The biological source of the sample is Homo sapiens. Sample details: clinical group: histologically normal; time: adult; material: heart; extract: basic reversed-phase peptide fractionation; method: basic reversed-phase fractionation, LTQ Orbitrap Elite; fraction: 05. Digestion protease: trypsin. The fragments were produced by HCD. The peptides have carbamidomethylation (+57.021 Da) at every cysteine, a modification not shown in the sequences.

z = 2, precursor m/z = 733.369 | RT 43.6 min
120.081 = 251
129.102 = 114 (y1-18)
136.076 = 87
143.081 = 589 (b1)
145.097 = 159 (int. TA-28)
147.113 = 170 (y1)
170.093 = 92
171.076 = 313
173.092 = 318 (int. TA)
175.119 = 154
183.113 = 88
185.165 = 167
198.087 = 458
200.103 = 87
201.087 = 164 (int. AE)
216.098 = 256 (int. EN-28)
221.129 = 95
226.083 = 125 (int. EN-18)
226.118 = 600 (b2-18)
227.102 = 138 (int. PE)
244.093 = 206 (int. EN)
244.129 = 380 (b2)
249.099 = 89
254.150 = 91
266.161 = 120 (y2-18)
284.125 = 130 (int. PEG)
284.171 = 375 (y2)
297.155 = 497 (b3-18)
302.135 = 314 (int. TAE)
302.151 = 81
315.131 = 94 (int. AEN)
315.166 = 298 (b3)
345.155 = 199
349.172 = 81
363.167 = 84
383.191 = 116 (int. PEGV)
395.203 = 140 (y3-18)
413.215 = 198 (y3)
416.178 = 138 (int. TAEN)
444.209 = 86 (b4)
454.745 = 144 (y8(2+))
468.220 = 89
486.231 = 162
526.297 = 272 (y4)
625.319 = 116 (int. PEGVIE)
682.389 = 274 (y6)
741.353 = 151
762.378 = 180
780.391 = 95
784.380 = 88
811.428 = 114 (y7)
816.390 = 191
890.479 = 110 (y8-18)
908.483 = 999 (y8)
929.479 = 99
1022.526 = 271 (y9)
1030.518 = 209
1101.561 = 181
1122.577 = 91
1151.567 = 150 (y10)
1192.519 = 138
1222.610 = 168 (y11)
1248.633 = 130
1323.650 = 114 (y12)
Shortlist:
#1 [Carbamyl]-VTAENPEGVIEHK | 0.99
From protein: Titin (TTN, Q8WZ42)
Protein positions: 1912-1924